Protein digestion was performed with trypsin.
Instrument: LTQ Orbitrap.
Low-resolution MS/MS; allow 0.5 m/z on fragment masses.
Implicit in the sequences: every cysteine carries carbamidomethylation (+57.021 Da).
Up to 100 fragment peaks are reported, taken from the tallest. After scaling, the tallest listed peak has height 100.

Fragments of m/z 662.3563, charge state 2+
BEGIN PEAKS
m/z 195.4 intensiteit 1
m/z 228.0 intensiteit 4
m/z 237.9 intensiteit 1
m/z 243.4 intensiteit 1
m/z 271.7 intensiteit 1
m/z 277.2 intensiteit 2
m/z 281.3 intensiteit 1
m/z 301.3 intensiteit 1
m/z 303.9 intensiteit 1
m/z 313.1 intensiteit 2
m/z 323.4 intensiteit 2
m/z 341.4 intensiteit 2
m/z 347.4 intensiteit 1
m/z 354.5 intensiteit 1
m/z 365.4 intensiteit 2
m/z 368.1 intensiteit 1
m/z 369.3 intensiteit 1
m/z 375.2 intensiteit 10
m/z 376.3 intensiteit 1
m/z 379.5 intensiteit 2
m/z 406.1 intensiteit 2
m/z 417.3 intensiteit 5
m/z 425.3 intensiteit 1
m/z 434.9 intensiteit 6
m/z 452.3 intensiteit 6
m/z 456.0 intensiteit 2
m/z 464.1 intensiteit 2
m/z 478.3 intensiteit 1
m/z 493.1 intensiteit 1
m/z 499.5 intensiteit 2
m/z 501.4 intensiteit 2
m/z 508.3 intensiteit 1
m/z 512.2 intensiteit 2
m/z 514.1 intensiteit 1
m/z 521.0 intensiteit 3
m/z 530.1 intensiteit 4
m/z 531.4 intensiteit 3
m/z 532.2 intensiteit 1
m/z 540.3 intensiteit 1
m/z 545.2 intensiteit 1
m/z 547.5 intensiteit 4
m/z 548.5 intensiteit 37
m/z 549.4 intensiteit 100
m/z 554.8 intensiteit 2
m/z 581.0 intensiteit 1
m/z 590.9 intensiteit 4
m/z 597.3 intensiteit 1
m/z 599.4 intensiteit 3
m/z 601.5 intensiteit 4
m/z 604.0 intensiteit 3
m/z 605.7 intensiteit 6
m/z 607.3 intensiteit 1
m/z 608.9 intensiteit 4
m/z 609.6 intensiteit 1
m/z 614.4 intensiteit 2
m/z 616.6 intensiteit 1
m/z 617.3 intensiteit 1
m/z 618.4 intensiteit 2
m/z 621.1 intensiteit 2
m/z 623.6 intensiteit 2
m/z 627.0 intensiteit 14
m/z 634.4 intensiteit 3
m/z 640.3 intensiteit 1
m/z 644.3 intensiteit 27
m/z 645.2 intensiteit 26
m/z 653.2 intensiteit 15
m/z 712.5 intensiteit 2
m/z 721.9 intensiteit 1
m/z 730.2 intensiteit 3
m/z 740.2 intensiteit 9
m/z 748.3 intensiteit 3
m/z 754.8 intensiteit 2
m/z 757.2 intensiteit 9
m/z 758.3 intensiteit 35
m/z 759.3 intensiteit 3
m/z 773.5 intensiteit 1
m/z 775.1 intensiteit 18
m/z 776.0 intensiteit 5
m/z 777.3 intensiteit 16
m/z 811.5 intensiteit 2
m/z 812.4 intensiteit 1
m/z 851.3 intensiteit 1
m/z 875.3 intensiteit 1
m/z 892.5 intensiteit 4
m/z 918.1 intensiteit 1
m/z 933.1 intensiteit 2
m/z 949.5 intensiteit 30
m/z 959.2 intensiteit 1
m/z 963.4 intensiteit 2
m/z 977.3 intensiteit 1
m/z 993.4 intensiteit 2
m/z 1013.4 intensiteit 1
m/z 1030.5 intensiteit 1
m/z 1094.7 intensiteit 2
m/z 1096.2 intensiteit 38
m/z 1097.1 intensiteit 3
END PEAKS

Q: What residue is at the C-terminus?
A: The residue is arginine (R).

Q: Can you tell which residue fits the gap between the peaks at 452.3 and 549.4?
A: For a gap of 97.1, the match is proline (P), with residue mass 97.1.

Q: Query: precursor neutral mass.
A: In daltons, 1322.698, from (m/z − 1.00728) × 2.

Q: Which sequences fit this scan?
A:
1. LNFGDDIPSALR[Label:13C(6)] (confidence 99%)

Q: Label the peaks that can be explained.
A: 452.3 is y4 | 549.4 is y5 | 777.3 is y7 | 892.5 is y8 | 949.5 is y9 | 1096.2 is y10 | 548.5 is y10^2 | 605.7 is y11^2 | 228.0 is b2 | 375.2 is b3 | 775.1 is b7 | 530.1 is b5-17 | 644.3 is b6-18 | 757.2 is b7-18 | 758.3 is b7-17 | 653.2 is parent-18^2 | 376.3 is b3+i | 776.0 is b7+i | 1097.1 is y10+i

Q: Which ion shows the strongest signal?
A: m/z 549.4 = y5; the last 5 residues (PSALR), charge 1+.

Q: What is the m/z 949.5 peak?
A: Ion y9 is the peak at m/z 949.5: the last 9 residues (GDDIPSALR), charge 1+.

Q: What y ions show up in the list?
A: y4, y5, y7, y8, y9, y10 and y11.

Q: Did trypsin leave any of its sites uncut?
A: Missed cleavages: none.